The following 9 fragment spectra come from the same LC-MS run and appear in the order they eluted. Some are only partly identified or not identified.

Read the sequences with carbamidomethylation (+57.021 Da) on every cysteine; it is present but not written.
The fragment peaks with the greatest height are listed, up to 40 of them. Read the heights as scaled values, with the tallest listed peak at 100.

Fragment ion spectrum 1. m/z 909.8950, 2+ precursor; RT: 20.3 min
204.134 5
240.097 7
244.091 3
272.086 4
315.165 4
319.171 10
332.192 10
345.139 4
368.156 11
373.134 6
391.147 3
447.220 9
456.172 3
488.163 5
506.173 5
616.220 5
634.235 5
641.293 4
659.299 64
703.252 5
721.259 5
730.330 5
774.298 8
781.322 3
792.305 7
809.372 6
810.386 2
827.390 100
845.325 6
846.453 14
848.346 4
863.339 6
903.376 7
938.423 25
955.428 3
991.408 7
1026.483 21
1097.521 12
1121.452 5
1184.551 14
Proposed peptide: DSSTDQSAAQPAPDDQGK via the M+1 peak (99%)
Protein's organism: Giardia intestinalis; Measured neutral mass: 1817.775 Da (M+1 peak); Stretches of unproven order: D1-T4, P13-D14, G17-K18
Peak annotations: 204.134 [y_2]; 332.192 [y_3]; 447.220 [y_4]; 659.299 [y_6]; 730.330 [y_7]; 827.390 [y_8]; 1026.483 [y_10]; 1097.521 [y_11]; 1184.551 [y_12]; 391.147 [b_4]; 506.173 [b_5]; 634.235 [b_6]; 721.259 [b_7]; 792.305 [b_8]; 863.339 [b_9]; 991.408 [b_10]; 315.165 [y_3-NH3]; 641.293 [y_6-H2O]; 809.372 [y_8-H2O]; 938.423 [y_9-NH3]; 272.086 [b_3-H2O]; 373.134 [b_4-H2O]; 488.163 [b_5-H2O]; 616.220 [b_6-H2O]; 703.252 [b_7-H2O]; 774.298 [b_8-H2O]; 845.325 [b_9-H2O]; 244.091 [DQ internal]; 345.139 [TDQ internal]; 456.172 [PDDQ internal]

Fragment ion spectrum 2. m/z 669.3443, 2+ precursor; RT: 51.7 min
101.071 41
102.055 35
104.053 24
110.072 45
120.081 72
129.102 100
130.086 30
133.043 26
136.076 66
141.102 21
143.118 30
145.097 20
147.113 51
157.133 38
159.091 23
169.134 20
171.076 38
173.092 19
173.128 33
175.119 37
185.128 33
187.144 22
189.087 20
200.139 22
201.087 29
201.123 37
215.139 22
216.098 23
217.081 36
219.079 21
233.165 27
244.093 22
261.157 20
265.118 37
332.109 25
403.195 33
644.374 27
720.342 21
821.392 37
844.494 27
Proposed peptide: EYAESIIQAGQK via the M+1 peak (40%); TVSDMKTALENK via the M+1 peak (10%)
Measured neutral mass: 1336.674 Da (M+1 peak)
Peak annotations, taking the likeliest candidate: 147.113 [y_1]; 644.374 [y_6]; 844.494 [y_8]; 129.102 [y_1-H2O]; 130.086 [y_1-NH3]; 102.055 [a_1]; 265.118 [a_2]; 101.071 [Imm-Q]; 136.076 [Imm-Y]

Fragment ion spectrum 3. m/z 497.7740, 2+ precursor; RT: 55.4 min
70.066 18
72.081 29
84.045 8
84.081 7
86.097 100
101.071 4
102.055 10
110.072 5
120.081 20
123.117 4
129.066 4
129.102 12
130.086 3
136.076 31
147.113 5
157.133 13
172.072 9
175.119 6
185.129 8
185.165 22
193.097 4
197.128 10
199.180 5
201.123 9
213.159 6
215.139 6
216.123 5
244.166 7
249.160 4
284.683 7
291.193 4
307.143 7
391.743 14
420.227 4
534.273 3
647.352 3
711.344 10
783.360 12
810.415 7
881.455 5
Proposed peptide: IAYLNICK (99%)
Protein's organism: Giardia intestinalis; Measured neutral mass: 993.533 Da; Stretches of unproven order: none
Peak annotations: 147.113 [y_1]; 307.143 [y_2]; 420.227 [y_3]; 534.273 [y_4]; 647.352 [y_5]; 810.415 [y_6]; 881.455 [y_7]; 185.129 [b_2]; 129.102 [y_1-H2O]; 130.086 [y_1-NH3]; 157.133 [a_2]; 84.081 [Imm-K-NH3]; 86.097 [Imm-L/I]; 136.076 [Imm-Y]

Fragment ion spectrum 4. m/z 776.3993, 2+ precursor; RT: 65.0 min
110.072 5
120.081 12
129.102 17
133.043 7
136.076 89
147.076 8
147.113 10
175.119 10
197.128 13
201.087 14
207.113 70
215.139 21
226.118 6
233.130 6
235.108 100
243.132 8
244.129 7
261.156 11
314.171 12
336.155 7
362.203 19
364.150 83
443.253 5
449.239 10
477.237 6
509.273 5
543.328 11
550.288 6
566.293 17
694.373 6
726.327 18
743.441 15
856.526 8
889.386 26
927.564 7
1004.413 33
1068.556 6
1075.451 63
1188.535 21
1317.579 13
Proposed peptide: YPSM[Oxidation]EAISIGPTIR via the M+1 peak (90%)
Protein's organism: Giardia intestinalis; Measured neutral mass: 1550.784 Da (M+1 peak); Stretches of unproven order: P2-E5, S8-I9, G10-I13
Peak annotations: 175.119 [y_1]; 543.328 [y_5]; 743.441 [y_7]; 856.526 [y_8]; 927.564 [y_9]; 694.373 [y_13^2+]; 233.130 [a_2]; 136.076 [Imm-Y]

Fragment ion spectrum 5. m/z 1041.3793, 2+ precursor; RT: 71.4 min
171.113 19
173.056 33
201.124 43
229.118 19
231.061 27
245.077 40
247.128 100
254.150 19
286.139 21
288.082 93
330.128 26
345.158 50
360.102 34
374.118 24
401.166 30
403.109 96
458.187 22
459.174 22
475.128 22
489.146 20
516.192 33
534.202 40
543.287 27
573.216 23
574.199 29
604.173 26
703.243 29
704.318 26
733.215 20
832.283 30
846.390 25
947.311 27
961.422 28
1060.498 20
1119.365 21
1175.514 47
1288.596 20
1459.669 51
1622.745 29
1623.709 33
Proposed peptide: VDDEDEEDGDEEGLDGDDI via the M+1 peak (99%)
Protein's organism: Giardia intestinalis; Measured neutral mass: 2080.744 Da (M+1 peak); Stretches of unproven order: V1-D3, G9-D10, G13-L14, D15-D17, D18-I19
Peak annotations: 247.128 [y_2]; 534.202 [y_5]; 704.318 [y_7]; 330.128 [b_3]; 459.174 [b_4]; 574.199 [b_5]; 703.243 [b_6]; 832.283 [b_7]; 947.311 [b_8]; 1119.365 [b_10]; 229.118 [y_2-H2O]; 401.166 [y_4-H2O]; 516.192 [y_5-H2O]; 286.139 [GLD internal]; 288.082 [DGD internal]; 360.102 [DDE internal]; 374.118 [EDE internal]; 403.109 [DGDD internal]; 475.128 [DDED internal]; 489.146 [DEDE internal]

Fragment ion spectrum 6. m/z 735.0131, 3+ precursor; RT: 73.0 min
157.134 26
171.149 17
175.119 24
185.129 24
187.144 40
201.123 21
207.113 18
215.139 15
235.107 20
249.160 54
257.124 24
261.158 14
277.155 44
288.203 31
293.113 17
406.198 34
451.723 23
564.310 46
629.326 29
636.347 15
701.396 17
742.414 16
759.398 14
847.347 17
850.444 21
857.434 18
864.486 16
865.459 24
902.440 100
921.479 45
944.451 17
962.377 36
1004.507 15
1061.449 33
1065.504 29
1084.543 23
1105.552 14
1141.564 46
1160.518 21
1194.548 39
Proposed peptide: TIGNIVCDAVVVDNNEDNNK (90%)
Protein's organism: Giardia intestinalis; Measured neutral mass: 2202.017 Da; Stretches of unproven order: T1-I2, G3-A9, N14-N18, N19-K20
Peak annotations: 261.158 [y_2]; 847.347 [y_7]; 962.377 [y_8]; 1061.449 [y_9]; 1160.518 [y_10]; 215.139 [b_2]; 944.451 [b_9]; 187.144 [a_2]

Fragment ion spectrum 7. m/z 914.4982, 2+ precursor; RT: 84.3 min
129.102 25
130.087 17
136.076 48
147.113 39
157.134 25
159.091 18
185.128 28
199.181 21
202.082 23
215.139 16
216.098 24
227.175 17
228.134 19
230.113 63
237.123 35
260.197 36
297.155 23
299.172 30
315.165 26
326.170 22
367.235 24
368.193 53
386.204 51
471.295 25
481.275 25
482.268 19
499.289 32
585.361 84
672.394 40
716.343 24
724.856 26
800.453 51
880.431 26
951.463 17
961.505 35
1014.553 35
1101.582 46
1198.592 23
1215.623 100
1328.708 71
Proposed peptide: ALNSLLNSVDGASPEVIK via the M+1 peak (99%)
Protein's organism: Giardia intestinalis; Measured neutral mass: 1826.982 Da (M+1 peak); Stretches of unproven order: A1-L2, V9-D10, G11-A12, P14-V16
Peak annotations: 147.113 [y_1]; 260.197 [y_2]; 585.361 [y_5]; 672.394 [y_6]; 800.453 [y_8]; 1014.553 [y_10]; 1101.582 [y_11]; 1215.623 [y_12]; 1328.708 [y_13]; 185.128 [b_2]; 299.172 [b_3]; 386.204 [b_4]; 499.289 [b_5]; 129.102 [y_1-H2O]; 130.087 [y_1-NH3]; 1198.592 [y_12-NH3]; 368.193 [b_4-H2O]; 481.275 [b_5-H2O]; 157.134 [a_2]; 471.295 [a_5]; 199.181 [LL-CO internal]; 202.082 [NS internal]; 216.098 [GAS internal]; 227.175 [LL internal]; 228.134 [LN internal]; 297.155 [LNS-H2O internal]; 315.165 [LNS internal]; 326.170 [PEV internal]

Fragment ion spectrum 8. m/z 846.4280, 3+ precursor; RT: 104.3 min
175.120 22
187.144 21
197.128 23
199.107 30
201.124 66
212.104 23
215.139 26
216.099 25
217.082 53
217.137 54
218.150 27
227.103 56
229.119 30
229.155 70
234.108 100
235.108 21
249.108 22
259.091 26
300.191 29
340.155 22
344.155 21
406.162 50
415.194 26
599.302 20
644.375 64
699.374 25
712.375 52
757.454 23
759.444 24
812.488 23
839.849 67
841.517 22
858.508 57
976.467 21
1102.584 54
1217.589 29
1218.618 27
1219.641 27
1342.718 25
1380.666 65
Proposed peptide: MLPEAGLPTFVYDDETLNAGALAK via the M+1 peak (90%)
Protein's organism: Giardia intestinalis; Measured neutral mass: 2536.262 Da (M+1 peak); Stretches of unproven order: M1-L7, P8-V11, D14-E15, N18-L22, A23-K24
Peak annotations: 218.150 [y_2]; 644.375 [y_7]; 757.454 [y_8]; 858.508 [y_9]; 1102.584 [y_11]; 1217.589 [y_12]; 1380.666 [y_13]; 712.375 [b_7]; 201.124 [y_2-NH3]; 217.137 [a_2]

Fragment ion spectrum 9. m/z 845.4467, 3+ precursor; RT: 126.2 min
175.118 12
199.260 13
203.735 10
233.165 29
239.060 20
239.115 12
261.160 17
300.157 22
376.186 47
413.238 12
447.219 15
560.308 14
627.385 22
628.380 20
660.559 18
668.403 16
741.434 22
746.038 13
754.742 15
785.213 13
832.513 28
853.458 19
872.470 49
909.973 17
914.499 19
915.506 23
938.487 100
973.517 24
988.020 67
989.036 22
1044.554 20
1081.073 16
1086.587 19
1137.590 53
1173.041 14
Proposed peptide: LFDALVGNPELVSALTMNPELLR, carrying a sodium ion in place of a proton (+21.982 Da) at an undetermined site (90%)
Protein's organism: Giardia intestinalis; Measured neutral mass: 2533.318 Da
Peak annotations: 175.118 [y_1]; 627.385 [y_5]; 741.434 [y_6]; 872.470 [y_7]; 973.517 [y_8]; 1086.587 [y_9]; 909.973 [y_16^2+]; 938.487 [y_17^2+]; 988.020 [y_18^2+]; 1044.554 [y_19^2+]; 1137.590 [y_21^2+]; 261.160 [b_2]; 376.186 [b_3]; 447.219 [b_4]; 560.308 [b_5]; 233.165 [a_2]; 300.157 [DAL internal]

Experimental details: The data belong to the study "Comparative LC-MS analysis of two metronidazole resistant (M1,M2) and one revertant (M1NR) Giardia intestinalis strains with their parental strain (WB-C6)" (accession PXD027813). The sample was sourced from Giardia lamblia ATCC 50803. Digested with trypsin. Which instrument and fragmentation? Q Exactive Plus and HCD.